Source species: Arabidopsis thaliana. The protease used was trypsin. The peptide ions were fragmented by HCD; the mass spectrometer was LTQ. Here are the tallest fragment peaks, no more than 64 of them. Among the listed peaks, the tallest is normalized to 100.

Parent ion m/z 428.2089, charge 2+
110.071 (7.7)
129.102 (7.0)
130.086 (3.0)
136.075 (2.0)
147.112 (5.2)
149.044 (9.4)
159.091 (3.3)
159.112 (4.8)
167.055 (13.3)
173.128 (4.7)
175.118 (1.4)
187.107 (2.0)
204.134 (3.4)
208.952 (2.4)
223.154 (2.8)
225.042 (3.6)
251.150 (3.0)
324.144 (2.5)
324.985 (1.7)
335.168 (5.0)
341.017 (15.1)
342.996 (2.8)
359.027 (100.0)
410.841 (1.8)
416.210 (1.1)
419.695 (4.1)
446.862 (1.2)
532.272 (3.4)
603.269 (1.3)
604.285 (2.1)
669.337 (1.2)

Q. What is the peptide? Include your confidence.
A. WHAENAK (high)

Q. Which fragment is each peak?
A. {"110.07": "imm. H", "129.10": "y1-H2O", "147.11": "y1", "335.17": "y6^2", "419.70": "precursor-NH3^2", "532.27": "y5", "159.09": "imm. W", "130.09": "y1-NH3", "324.14": "b2"}